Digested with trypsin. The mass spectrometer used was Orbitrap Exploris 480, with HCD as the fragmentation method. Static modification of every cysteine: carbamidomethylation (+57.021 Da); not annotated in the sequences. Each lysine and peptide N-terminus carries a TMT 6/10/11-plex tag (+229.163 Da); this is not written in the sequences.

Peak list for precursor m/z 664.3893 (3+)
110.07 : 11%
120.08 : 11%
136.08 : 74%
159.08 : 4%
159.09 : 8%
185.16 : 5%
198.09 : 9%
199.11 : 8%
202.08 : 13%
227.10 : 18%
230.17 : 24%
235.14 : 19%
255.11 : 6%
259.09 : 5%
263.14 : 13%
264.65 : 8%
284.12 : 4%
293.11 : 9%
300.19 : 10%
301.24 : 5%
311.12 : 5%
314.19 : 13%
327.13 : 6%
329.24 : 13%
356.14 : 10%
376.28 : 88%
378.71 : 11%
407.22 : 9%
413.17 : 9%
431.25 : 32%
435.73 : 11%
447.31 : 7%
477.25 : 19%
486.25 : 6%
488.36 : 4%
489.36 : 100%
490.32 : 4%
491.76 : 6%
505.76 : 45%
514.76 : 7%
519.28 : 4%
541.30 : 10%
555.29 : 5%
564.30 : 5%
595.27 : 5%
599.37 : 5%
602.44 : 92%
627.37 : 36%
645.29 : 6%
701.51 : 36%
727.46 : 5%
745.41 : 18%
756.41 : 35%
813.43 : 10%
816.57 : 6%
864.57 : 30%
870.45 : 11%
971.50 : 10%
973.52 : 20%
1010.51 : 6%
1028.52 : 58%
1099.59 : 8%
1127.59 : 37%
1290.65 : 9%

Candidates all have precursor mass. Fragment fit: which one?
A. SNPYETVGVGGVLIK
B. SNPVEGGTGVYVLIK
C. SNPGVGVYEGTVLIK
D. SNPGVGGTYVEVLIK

B; SNPVEGGTGVYVLIK.

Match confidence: 99%
Ions assigned: imm. Y (136.08) | int(GT) (159.08) | whole tag (230.17) | int(VY-CO) (235.14) | int(VY) (263.14) | y1+ (376.28) | b2+ (431.25) | y2+ (489.36) | a4+ (599.37) | y3+ (602.44) | b4+ (627.37) | y4+ (701.51) | b5+ (756.41) | b6+ (813.43) | y5+ (864.57) | b7+ (870.45) | b8+ (971.50) | b9-H2O+ (1010.51) | b9+ (1028.52) | a10+ (1099.59) | b10+ (1127.59) | b11+ (1290.65)